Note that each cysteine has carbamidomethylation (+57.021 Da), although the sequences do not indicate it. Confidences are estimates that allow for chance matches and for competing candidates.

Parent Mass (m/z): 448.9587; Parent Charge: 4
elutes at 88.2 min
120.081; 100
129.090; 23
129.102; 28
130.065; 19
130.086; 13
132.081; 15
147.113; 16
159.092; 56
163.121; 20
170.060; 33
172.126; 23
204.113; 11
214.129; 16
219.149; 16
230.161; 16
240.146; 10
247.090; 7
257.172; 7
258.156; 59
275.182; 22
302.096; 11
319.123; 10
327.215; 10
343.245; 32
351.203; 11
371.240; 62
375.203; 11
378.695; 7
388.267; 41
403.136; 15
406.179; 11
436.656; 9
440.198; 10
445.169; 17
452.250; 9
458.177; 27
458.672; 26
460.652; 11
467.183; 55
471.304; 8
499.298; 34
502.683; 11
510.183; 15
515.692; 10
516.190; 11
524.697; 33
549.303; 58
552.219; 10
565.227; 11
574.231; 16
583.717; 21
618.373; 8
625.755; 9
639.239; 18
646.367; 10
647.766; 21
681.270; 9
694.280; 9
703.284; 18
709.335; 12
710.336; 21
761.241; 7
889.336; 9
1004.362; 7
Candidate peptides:
- RTIQFVDWCPTGFK plus a calcium ion in place of two protons (+37.947 Da), site not determined (prob. 0.90)
Precursor neutral mass: 1791.806 Da
Interpreted peaks:
147.113 → y1
351.203 → y3
452.250 → y4
549.303 → y5
709.335 → y6
524.697 → y8(2+)
574.231 → y9(2+)
647.766 → y10(2+)
258.156 → b2
371.240 → b3
499.298 → b4
646.367 → b5
129.102 → y1-H2O
130.086 → y1-NH3
515.692 → y8-H2O(2+)
565.227 → y9-H2O(2+)
703.284 → y11-NH3(2+)
240.146 → b2-H2O
230.161 → a2
343.245 → a3
471.304 → a4
618.373 → a5
375.203 → internal-QFV
120.081 → Imm-F
159.092 → Imm-W
516.190 → y8-H2O(2+) iso1

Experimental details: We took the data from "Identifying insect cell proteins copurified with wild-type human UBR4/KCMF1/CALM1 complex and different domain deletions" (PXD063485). The origin of the sample is Trichoplusia ni. For digestion, trypsin was used. Note that the data were acquired on Orbitrap Exploris 480 with HCD fragmentation.